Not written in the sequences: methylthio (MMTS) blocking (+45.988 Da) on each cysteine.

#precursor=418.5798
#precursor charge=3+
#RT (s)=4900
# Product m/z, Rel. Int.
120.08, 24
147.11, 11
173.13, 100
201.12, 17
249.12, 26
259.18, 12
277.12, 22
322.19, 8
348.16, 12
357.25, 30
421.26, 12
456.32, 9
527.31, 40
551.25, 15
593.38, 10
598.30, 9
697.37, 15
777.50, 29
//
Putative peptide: TVFEALHVPIK
Conf.: 0.99
PTMs: none
Error: -0.3 ppm
Explained intensity: 87%
Residues whose order the peaks leave open: T1-V2, F3-E4, A5-L6, P9-I10
Peak assignments:
| m/z | ion |
|---|---|
| 147.11 | y1 |
| 357.25 | y3 |
| 456.32 | y4 |
| 593.38 | y5 |
| 777.50 | y7 |
| 527.31 | y9^2 |
| 201.12 | b2 |
| 173.13 | a2 |
| 249.12 | internal FE-CO |
| 277.12 | internal FE |
| 322.19 | internal ALH |
| 348.16 | internal FEA |
| 421.26 | internal ALHV |
| 120.08 | Imm-F |

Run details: The biological material was derived from Paramecium triaurelia. Recorded for this sample: strain: 51; material: whole cells; time: about 1.5 h before onset of autogamy; extract: anti-FLAG immunoprecipitation. For digestion, trypsin was used. MS used: LTQ Orbitrap Elite.